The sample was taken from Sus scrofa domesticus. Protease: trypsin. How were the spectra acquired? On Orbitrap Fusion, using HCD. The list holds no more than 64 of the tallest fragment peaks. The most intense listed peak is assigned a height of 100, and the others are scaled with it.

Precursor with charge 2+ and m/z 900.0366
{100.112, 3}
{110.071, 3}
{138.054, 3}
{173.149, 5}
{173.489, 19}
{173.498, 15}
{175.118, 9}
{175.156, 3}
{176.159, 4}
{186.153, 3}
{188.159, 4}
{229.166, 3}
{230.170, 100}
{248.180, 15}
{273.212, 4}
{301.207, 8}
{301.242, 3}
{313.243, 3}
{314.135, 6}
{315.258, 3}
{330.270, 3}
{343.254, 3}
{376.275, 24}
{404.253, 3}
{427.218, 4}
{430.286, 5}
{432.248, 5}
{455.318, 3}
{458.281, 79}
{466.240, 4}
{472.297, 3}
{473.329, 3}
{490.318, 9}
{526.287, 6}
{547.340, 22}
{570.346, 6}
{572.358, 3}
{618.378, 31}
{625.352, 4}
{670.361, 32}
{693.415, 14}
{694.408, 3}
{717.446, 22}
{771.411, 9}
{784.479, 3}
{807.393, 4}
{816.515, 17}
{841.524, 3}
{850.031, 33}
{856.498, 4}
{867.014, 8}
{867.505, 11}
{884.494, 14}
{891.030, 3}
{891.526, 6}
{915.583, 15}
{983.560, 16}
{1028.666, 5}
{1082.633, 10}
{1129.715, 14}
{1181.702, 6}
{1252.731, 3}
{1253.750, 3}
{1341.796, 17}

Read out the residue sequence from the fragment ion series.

The precursor ion at m/z 900.0366 carries charge 2+, so its neutral mass is 1798.059 Da.

y series (read from the C-terminus; start 19.018, water plus a proton):
y1 376.275: +357.257 = K(+229.16)
y2 490.318: +114.043 = N
y3 547.340: +57.022 = G
y4 618.378: +71.038 = A
y5 717.446: +99.068 = V
y6 816.515: +99.069 = V
y7 915.583: +99.068 = V
y8 1028.666: +113.083 = L/I
y9 1129.715: +101.049 = T
y11 1341.796: +212.081 = a gap that may be D + P (this step gives no order)
Remainder from the last y ion to MH+: 457.27 = a gap that may be D + L/I, or E + V, or M + P, after taking off the terminal +229.16 (this step gives no order)

The b series is read from the N-terminus and starts from a proton (1.007):
b(n) 458.281: +457.274 = a gap that may be D + L/I, or E + V, or M + P, after taking off the terminal +229.16 (this step gives no order)
b(n) 670.361: +212.080 = a gap that may be D + P (this step gives no order)
b(n) 771.411: +101.050 = T
b(n) 884.494: +113.083 = L/I
b(n) 983.560: +99.066 = V
b(n) 1082.633: +99.073 = V
b(n) 1181.702: +99.069 = V
b(n) 1252.731: +71.029 = A
Last b -> MH+ - H2O (whole peptide): 528.32 = a gap that this step does not resolve

Reading, N- to C-terminus: [457.274][212.080]TLVVVAGNK(tmt) (unresolved stretches are given as masses). Each L may be isoleucine.

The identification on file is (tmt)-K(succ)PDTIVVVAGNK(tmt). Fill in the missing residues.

Gap 457.274 -> (tmt)-K(succ) (457.274)
Gap 212.080 -> PD (212.080)
Its calculated mass is 1798.061 Da, and the precursor gives 1798.059.

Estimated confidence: fairly high
Assigned peaks: 230.17 = whole tag, 314.14 = int. PDT, 376.28 = y1, 427.22 = int. PDTI, 430.29 = a1, 458.28 = b1, 490.32 = y2, 526.29 = int. PDTIV, 547.34 = y3, 618.38 = y4, 625.35 = int. PDTIVV, 670.36 = b3, 717.45 = y5, 771.41 = b4, 816.52 = y6, 856.50 = a5, 884.49 = b5, 891.03 = prec-H2O^2, 891.53 = prec-NH3^2, 915.58 = y7, 983.56 = b6, 1028.67 = y8, 1082.63 = b7, 1129.72 = y9, 1181.70 = b8, 1252.73 = b9, 1341.80 = y11